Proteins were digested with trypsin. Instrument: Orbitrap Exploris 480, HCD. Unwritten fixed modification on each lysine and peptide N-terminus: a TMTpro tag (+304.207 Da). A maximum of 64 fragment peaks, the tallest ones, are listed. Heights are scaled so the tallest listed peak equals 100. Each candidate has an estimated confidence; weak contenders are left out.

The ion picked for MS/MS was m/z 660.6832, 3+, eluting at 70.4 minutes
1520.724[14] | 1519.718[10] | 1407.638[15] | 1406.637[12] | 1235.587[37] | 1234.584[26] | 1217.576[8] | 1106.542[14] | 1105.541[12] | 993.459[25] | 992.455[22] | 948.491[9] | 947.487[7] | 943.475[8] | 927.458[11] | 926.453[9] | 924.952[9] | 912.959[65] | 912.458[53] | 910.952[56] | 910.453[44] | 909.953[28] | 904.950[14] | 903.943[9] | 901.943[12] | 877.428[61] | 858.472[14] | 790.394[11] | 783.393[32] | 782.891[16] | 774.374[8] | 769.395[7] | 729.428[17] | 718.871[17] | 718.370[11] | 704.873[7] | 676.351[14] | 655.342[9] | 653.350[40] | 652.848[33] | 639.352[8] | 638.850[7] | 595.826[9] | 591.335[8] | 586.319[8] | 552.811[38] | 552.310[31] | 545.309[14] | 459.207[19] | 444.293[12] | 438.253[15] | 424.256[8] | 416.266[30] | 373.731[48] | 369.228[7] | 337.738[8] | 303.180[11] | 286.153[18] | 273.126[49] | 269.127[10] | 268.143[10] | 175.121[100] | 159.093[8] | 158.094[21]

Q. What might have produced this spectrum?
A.
1. RIGDELDSNMELQR [0.99]

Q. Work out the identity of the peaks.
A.
y1+ 175.121
y2+ 303.180
y3+ 416.266
y4+ 545.309
y5+ 676.351
y6+ 790.394
y7+ 877.428
y8+ 992.455
y9+ 1105.541
y10+ 1234.584
y12+ 1406.637
y13+ 1519.718
b4++ 373.731
b5++ 438.253
b7++ 552.310
b8++ 595.826
b9++ 652.848
b10++ 718.370
b11++ 782.891
y1-NH3+ 158.094
y2-NH3+ 286.153
b4-NH3+ 729.428
b5-NH3+ 858.472
b11-NH3++ 774.374
b7++ iso1 552.811
b9++ iso1 653.350
b10++ iso1 718.871
y8+ iso1 993.459
y9+ iso1 1106.542
y10+ iso1 1235.587
y12+ iso1 1407.638
y13+ iso1 1520.724

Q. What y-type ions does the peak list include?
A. y1, y2, y3, y4, y5, y6, y7, y8, y9, y10, y12 and y13.

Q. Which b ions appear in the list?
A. b4, b5, b7, b8, b9, b10 and b11.

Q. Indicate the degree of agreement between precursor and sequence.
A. The expected m/z is 660.6762, making the error +10.6 ppm.